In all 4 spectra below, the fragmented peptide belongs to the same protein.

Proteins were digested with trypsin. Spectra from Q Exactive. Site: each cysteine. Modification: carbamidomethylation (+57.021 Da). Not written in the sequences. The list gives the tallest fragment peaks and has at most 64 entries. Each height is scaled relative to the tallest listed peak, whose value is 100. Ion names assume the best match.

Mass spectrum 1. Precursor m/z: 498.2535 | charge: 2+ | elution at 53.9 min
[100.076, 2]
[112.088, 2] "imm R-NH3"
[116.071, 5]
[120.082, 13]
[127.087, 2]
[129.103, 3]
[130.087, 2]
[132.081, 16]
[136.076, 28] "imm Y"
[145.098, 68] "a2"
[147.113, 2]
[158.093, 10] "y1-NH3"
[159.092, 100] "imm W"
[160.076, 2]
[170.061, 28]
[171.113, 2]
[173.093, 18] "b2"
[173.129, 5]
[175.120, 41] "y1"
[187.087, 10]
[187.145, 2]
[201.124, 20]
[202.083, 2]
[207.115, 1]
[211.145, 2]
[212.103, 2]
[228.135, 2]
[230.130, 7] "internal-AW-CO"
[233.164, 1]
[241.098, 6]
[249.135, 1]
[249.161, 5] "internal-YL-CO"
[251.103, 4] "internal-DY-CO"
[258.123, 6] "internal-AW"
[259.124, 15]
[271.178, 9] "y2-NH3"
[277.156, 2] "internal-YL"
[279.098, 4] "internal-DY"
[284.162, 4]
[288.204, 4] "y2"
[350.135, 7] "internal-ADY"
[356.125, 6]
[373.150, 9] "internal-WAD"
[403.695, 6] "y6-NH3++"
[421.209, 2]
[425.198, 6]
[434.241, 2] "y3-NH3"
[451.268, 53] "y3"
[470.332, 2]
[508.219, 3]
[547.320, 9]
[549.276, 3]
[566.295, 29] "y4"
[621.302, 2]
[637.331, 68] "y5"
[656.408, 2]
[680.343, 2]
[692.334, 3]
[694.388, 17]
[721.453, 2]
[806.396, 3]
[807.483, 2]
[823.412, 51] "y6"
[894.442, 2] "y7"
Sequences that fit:
- TAWADYLR: confident, 99%

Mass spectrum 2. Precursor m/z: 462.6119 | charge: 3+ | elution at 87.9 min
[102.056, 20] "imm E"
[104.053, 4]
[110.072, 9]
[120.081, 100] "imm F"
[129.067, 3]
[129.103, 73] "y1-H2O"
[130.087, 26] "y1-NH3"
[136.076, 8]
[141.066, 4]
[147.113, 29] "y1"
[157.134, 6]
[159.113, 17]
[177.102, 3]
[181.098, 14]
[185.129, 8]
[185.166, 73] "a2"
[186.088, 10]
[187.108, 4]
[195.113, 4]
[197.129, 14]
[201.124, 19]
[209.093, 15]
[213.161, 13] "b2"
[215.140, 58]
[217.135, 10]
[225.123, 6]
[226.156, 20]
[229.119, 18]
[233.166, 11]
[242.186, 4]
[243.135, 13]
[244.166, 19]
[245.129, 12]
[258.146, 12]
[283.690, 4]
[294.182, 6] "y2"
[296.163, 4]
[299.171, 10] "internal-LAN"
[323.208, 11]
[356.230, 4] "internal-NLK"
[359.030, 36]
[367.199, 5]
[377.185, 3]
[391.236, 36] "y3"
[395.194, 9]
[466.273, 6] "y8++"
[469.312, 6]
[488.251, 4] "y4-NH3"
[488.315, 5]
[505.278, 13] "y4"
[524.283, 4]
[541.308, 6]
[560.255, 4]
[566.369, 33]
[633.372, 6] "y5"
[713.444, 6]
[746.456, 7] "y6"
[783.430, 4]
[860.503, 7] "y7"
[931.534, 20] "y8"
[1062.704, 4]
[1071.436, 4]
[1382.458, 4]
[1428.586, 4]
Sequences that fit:
- LVELANLKNPFK: confident, 99%

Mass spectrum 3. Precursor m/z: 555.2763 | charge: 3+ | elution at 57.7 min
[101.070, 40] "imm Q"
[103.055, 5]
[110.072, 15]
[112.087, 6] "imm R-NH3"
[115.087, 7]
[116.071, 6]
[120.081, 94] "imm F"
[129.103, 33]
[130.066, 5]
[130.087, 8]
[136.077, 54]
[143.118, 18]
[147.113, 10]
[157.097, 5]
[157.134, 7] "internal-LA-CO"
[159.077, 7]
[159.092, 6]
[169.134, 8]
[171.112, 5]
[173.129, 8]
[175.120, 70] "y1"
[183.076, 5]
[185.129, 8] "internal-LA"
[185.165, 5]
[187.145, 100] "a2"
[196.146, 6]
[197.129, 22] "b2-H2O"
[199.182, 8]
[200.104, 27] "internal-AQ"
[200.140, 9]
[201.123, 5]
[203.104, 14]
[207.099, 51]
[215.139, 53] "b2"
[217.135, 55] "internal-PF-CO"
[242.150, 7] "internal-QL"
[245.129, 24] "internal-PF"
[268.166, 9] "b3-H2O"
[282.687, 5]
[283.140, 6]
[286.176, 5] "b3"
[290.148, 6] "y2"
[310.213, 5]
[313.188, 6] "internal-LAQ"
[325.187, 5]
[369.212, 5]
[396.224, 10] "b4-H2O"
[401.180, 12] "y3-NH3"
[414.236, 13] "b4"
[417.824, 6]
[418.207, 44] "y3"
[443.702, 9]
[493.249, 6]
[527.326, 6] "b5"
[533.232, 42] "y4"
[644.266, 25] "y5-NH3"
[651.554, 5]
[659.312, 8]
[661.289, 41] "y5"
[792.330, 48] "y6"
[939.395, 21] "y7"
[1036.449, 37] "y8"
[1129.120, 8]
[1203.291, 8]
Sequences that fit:
- TLAQLTPFMQDQDR: confident, 99%

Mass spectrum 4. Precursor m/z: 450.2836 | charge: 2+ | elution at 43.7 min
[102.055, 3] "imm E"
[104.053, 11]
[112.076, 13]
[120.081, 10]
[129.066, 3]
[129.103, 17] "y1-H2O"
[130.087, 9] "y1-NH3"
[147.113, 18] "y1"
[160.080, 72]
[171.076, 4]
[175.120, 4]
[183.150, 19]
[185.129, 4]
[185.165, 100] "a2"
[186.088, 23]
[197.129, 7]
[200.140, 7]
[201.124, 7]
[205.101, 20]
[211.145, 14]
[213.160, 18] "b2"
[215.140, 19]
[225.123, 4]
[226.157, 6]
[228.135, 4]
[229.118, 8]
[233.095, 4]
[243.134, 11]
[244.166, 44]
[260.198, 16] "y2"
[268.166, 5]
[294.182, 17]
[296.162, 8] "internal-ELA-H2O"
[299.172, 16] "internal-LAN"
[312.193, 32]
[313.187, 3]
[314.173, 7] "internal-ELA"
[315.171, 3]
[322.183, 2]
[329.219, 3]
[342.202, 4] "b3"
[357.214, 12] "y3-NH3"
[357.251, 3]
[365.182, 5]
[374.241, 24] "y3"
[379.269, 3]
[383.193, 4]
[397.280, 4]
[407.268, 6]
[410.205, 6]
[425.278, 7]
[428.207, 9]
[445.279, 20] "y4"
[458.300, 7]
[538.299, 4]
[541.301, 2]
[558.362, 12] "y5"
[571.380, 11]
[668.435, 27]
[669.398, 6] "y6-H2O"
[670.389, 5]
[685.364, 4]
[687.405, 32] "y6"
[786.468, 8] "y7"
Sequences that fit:
- LVELANLK: confident, 99%

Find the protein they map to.
M3 family oligoendopeptidase (HMPREF9195_00011, A0AA87THH3, Treponema medium).

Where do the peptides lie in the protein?
TLAQLTPFMQDQDR (164-177), TAWADYLR (516-523), LVELANLK (536-543), LVELANLKNPFK (536-547).

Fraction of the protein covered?
34 of the 570 residues, or 6%.